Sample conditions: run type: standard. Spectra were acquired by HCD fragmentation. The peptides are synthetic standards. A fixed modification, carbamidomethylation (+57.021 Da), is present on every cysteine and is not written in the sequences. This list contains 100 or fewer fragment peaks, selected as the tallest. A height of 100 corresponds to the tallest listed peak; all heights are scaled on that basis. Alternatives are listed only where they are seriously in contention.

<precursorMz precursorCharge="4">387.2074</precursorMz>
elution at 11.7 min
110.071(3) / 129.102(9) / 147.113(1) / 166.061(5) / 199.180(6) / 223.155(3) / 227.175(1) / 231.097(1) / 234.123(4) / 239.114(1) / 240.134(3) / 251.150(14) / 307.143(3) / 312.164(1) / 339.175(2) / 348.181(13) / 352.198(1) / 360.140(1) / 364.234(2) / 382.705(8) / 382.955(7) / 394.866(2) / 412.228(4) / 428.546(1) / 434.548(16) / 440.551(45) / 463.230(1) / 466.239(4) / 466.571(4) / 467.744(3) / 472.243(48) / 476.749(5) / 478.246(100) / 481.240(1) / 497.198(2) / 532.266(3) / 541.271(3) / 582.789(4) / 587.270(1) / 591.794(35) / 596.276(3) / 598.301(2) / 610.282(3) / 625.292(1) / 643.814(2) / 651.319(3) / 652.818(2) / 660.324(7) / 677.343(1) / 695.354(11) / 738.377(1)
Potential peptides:
1. IIHTEEKPYKCK | 99%
PTMs: only the fixed ones | Chemical formula: C69H112N18O20S | Calculated mass: 1544.8021 Da | Share of listed intensity explained: 74% | Bonds covered: 10 of 11 | Order not fixed by the main ion series: Y9-K10
Fragment annotation: imm(H) (110.071) | y_1-H2O (129.102) | y_1 (147.113) | a_2 (199.180) | IH-CO internal (223.155) | b_2 (227.175) | TE internal (231.097) | HT internal (239.114) | IH internal (251.150) | y_2 (307.143) | y_5++ (348.181) | IHT internal (352.198) | TEE internal (360.140) | b_3 (364.234) | parent-H2O++++ (382.705) | parent-NH3++++ (382.955) | y_9+++ (394.866) | y_6++ (412.228) | y_10+++ (440.551) | y_7-H2O++ (467.744) | y_7++ (476.749) | y_11+++ (478.246) | IHTE internal (481.240) | HTEE internal (497.198) | y_8-H2O++ (532.266) | y_8++ (541.271) | y_9-H2O++ (582.789) | y_9++ (591.794) | y_4 (598.301) | y_10-H2O++ (651.319) | y_10++ (660.324) | y_5 (695.354)